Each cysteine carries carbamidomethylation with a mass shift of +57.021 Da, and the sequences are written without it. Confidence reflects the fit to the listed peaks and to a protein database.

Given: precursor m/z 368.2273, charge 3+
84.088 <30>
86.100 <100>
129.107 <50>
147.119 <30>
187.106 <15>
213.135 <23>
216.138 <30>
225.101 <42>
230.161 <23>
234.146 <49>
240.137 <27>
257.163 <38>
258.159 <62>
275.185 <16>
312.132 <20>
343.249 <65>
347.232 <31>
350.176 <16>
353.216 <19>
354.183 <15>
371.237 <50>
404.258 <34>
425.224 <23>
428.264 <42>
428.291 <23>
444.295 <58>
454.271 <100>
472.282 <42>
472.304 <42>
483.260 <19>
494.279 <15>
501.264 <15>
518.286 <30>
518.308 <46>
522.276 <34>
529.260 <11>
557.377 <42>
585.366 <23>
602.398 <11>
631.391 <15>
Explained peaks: 454.27: b4-H2O | 343.25: a3 | 258.16: b2 | 444.30: a4 | 371.24: b3 | 234.15: y2 | 472.28: b4 | 557.38: a5 | 404.26: y4 | 347.23: y3 | 216.14: y2-H2O | 518.29: y5 | 230.16: a2 | 585.37: b5 | 501.26: y5-NH3
Leading candidate: RTITINGLSK
Posterior probability: 0.99
Mods: none | Elemental formula: C47H87N15O15 | Matched intensity: 48% | Bonds covered: 7 of 9 | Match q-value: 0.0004 | Neutral mass: 1101.660 Da | Stretches of unproven order: R1-T2, S9-K10

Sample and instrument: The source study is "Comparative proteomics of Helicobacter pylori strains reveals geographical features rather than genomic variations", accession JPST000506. The sample: organism: Helicobacter pylori. The proteins had been digested by trypsin.